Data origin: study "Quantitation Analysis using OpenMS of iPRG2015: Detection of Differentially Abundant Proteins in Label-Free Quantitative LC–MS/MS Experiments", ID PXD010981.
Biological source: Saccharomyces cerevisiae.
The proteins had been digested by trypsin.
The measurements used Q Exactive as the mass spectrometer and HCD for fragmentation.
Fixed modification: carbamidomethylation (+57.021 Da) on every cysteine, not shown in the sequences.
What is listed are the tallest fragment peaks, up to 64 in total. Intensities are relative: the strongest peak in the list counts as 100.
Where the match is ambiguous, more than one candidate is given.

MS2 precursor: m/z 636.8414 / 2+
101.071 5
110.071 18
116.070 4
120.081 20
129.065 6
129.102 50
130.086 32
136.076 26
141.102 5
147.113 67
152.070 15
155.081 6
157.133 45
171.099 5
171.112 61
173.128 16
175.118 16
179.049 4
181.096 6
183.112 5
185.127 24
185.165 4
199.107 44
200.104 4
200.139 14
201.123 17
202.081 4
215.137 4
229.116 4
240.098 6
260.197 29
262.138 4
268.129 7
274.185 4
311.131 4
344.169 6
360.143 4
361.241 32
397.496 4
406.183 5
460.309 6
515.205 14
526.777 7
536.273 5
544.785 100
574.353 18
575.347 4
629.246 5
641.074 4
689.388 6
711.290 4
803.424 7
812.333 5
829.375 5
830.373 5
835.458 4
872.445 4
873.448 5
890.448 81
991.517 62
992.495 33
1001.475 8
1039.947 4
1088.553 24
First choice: LAPTSNDNVTLK
Confidence in the match: 99%
Alternative assignments: none close
Modified residues: none | Chemical formula: C54H93N15O20 | Monoisotopic mass: 1271.6721 Da | Mass error: -3.0 ppm | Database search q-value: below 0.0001 | From protein: Syntaxin-8 (SYN8, P31377) | Protein positions: 29-40 | Observed mass: 1271.668 Da | Residues whose order the peaks leave open: L1-A2
Fragment ions: y_1-H2O = 129.102, y_1-NH3 = 130.086, y_1 = 147.113, a_2 = 157.133, internal PT-CO = 171.112, internal VT-CO = 173.128, internal PT-H2O = 181.096, internal VT-H2O = 183.112, b_2 = 185.127, internal PT = 199.107, internal VT = 201.123, internal SN = 202.081, internal TL = 215.137, y_2 = 260.197, y_3 = 361.241, y_4 = 460.309, internal PTSND = 515.205, y_10-NH3++ = 536.273, y_10++ = 544.785, y_5 = 574.353, internal PTSNDN = 629.246, y_6 = 689.388, y_7 = 803.424, y_8-H2O = 872.445, y_8-NH3 = 873.448, y_8 = 890.448, y_9 = 991.517, y_10 = 1088.553